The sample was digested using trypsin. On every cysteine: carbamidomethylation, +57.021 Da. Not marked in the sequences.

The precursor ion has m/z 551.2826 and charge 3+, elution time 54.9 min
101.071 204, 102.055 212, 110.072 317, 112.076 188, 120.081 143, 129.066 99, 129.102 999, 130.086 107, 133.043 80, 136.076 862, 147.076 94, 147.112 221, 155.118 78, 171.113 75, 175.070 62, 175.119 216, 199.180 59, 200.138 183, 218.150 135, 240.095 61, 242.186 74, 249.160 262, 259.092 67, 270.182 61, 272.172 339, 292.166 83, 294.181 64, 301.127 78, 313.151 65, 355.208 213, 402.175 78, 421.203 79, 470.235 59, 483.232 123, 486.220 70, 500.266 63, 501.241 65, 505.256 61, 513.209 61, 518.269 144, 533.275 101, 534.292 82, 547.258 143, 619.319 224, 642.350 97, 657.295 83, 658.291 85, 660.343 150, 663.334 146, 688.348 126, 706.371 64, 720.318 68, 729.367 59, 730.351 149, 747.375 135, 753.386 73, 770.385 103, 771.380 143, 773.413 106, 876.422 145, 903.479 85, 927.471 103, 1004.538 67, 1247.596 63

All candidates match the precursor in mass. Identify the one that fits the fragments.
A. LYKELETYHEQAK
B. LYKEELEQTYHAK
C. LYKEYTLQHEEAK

B
Matched b and y ions stand at 6 for A, 11 for B and 5 for C.

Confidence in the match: high
Peak annotations: imm(Q) (101.071), imm(E) (102.055), imm(H) (110.072), y1-18 (129.102), y1-17 (130.086), imm(Y) (136.076), y1 (147.112), y2-18 (200.138), y2 (218.150), a2 (249.160), y3 (355.208), TYH internal (402.175), y4-17 (501.241), y4 (518.269), b4 (534.292), y5 (619.319), b5 (663.334), y11^2 (688.348), y6-18 (729.367), y6-17 (730.351), y6 (747.375), y7 (876.422), y10 (1247.596)